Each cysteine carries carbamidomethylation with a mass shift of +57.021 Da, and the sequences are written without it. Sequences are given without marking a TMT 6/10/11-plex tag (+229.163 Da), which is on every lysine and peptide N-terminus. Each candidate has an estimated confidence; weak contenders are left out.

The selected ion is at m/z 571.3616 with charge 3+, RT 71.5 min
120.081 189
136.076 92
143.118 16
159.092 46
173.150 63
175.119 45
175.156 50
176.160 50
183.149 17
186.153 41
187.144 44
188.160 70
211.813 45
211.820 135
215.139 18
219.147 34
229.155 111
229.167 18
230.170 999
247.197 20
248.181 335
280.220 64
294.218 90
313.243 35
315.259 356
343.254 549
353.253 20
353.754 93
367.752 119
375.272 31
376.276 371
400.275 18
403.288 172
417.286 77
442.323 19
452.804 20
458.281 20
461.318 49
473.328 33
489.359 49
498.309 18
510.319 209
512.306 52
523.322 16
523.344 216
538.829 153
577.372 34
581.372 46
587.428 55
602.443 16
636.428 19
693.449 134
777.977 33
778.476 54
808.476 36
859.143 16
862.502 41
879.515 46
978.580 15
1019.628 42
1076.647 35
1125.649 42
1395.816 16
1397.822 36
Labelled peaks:
  120.081 imm. F
  230.170 cleaved tag
  294.218 b1^2
  367.752 b2^2
  376.276 y1
  417.286 b3^2
  452.804 b4^2
  510.319 b5^2
  523.344 y2
  538.829 b6^2
  587.428 b1
  636.428 y3
  693.449 y4
  808.476 y5
  879.515 y6
  978.580 y7
  1019.628 b5
  1076.647 b6
  1125.649 y8
Peptide: KFVADGIFK (prob. 0.99)
Modified residues: only the fixed ones
Molecular formula: C74[13C]12H137N14[15N]3O18
Theoretical neutral mass: 1711.0641 Da
Share of listed intensity explained: 48%
Bonds covered: 8 of 8
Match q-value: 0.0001
Source protein: Small ribosomal subunit protein uS3 (Rps3, P62908)
Species: Mus musculus
Measured neutral mass: 1711.063 Da
Order not shown by the fragments: none

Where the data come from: Material from Mus musculus was analysed. The sample: material: liver. Proteolysis: trypsin. The experiment used Q Exactive HF as its mass spectrometer.